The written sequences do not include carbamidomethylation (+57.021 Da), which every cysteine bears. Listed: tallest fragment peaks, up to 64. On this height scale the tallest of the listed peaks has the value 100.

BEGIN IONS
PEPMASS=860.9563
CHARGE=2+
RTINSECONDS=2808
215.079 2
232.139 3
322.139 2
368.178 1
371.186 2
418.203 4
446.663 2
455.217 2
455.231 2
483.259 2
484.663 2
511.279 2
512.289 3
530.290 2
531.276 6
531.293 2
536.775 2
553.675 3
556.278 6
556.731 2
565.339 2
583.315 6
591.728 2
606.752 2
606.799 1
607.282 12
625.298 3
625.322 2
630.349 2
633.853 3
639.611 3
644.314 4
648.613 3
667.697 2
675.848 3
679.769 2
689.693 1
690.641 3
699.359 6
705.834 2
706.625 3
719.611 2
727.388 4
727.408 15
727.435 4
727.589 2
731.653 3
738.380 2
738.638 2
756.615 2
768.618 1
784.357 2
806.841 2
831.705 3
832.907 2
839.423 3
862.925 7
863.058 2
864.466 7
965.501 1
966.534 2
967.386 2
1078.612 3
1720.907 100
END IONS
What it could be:
1. (pyro)-QVLMTSITHPVIADGR	near certain
Modified residues: cyclisation to pyroglutamate on the N-terminus | Calculated mass: 1719.8978 Da | Precursor error: +0.1 ppm | Cleavages seen: 11 of 15 | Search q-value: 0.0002 | Source protein: Methyl-accepting chemotaxis protein (CCNA_02935, A0A0H3CDH1) | Taxon: Caulobacter vibrioides | Measured neutral mass: 1719.898 Da | Order not fixed by the main ion series: Q1-L3, A13-D14, G15-R16
Ion assignments:
| m/z | ion |
|---|---|
| 232.139 | y(2) |
| 418.203 | y(4) |
| 455.231 | b(4) |
| 483.259 | y(9)++ |
| 531.293 | y(5) |
| 556.278 | b(5) |
| 583.315 | y(11)++ |
| 625.298 | b(6)-H2O |
| 625.322 | y(12)-NH3++ |
| 630.349 | y(6) |
| 633.853 | y(12)++ |
| 699.359 | y(13)++ |
| 727.408 | y(7) |
| 738.380 | b(7)-H2O |
| 839.423 | b(8)-H2O |
| 864.466 | y(8) |
| 965.501 | y(9) |
| 1078.612 | y(10) |
| 1720.907 | precursor |

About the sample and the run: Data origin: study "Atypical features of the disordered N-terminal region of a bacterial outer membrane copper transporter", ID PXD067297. Sample species: Caulobacter vibrioides NA1000. The sample: strain: NA1000; medium: PYE. Peptides were produced with trypsin as the protease. Measurements were performed with timsTOF Pro as the instrument.